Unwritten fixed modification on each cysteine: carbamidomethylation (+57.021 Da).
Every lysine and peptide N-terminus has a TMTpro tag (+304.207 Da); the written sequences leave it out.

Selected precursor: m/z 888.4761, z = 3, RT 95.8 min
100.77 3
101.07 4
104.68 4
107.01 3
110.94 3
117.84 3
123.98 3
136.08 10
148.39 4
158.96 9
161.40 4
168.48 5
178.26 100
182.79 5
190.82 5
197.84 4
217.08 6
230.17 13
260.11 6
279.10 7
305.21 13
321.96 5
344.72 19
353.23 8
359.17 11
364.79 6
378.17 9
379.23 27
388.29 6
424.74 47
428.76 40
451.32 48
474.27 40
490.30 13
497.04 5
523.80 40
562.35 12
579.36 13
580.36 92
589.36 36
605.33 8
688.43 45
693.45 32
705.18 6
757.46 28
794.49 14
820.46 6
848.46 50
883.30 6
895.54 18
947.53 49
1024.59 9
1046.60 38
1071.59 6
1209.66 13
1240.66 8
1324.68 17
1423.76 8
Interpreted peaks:
ion	m/z
y1	451.32
y2	580.36
y3	693.45
y4	794.49
y5	895.54
y6	1024.59
y8	1240.66
b2	490.30
b3	589.36
b4	688.43
b5	848.46
b6	947.53
b7	1046.60
b8	1209.66
b9	1324.68
b10	1423.76
y2-H2O	562.35
a5	820.46
int SE	217.08
int VC	260.11
int YD	279.10
int VVC	359.17
int VYD	378.17
imm(Y)	136.08
tag ion	305.21
Top hit: ANVVCVVYDVSEETTIEK
Confidence in the match: almost certain
PTMs: only the fixed ones
Molecular formula: C104[13C]14H193N23[15N]4O39S
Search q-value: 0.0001
Observed mass: 2662.406 Da
Order not fixed by the main ion series: A1-N2, S11-E12

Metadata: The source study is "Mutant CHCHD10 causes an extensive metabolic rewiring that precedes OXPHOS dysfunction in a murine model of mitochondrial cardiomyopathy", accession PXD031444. Species: Mus musculus. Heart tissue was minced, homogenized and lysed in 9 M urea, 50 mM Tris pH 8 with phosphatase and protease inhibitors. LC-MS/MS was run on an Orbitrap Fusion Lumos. Recorded for this sample: material: heart. The proteins were cleaved with trypsin. Tandem mass spectra were obtained on Orbitrap Fusion Lumos by means of HCD fragmentation.